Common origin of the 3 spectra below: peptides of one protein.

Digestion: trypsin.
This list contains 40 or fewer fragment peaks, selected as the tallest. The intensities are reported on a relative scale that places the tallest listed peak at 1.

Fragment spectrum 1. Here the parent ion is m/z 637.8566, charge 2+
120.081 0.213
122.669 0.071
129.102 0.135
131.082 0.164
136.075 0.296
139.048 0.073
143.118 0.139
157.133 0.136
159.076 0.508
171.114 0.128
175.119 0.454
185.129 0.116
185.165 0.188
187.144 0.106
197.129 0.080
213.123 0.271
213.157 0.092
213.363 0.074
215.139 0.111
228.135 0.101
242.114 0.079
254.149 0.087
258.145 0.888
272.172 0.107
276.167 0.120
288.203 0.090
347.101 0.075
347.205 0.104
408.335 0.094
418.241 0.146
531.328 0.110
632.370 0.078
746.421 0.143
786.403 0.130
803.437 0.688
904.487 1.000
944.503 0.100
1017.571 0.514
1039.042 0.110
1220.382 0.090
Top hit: SAVLTGNTLAATR
How sure: 99%
Close rivals: n/a
Ion assignments:
mz,ion
131.082,a2
143.118,internal AV-CO
157.133,internal LA-CO
159.076,b2
171.114,internal AV
175.119,y1
185.129,internal LA
187.144,internal LT-CO
197.129,internal LT-H2O
215.139,internal LT
258.145,b3
276.167,y2
347.205,y3
418.241,y4
531.328,y5
632.370,y6
746.421,y7
803.437,y8
904.487,y9
1017.571,y10

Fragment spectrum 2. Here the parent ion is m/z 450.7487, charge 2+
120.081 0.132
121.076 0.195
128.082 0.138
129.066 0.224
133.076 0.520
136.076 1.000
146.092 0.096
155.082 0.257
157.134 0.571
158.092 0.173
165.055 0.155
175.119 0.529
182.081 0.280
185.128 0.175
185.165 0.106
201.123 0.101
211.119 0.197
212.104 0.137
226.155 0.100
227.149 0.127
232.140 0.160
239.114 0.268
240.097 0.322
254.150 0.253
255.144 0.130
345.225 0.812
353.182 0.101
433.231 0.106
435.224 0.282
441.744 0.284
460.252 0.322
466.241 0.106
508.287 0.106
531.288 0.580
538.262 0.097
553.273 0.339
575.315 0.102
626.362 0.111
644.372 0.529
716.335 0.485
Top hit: QQLADLGR
How sure: 99%
Close rivals: n/a
Ion assignments:
mz,ion
157.134,internal LA-CO
158.092,y1-NH3
175.119,y1
185.128,internal LA
232.140,y2
239.114,b2-H2O
240.097,b2-NH3
345.225,y3
353.182,b3-NH3
441.744,precursor-H2O^2
460.252,y4
531.288,y5
538.262,b5-H2O
626.362,y6-H2O
644.372,y6

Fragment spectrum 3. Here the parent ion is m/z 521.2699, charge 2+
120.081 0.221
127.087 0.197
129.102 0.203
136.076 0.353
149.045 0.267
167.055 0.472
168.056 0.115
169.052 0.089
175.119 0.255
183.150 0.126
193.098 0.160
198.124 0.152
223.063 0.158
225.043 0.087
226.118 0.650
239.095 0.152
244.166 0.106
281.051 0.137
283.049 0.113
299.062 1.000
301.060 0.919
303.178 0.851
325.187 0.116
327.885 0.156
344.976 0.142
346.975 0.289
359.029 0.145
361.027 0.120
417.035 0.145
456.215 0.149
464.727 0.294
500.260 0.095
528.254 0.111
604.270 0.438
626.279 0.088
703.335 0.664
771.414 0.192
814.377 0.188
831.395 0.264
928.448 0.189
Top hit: IPQVGEDQR
How sure: 99%
Close rivals: n/a
Ion assignments:
mz,ion
175.119,y1
183.150,a2
303.178,y2
325.187,internal PQV
456.215,y8-NH3^2
464.727,y8^2
604.270,y5
626.279,internal PQVGED
703.335,y6
814.377,y7-NH3
831.395,y7
928.448,y8

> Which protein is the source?
Uncharacterized protein (PTSG_09227, F2UN33, Salpingoeca rosetta).

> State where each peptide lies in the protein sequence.
IPQVGEDQR (334-342), SAVLTGNTLAATR (401-413), QQLADLGR (486-493).

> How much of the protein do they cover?
The peptides include 30 of the 729 residues of the protein (4%).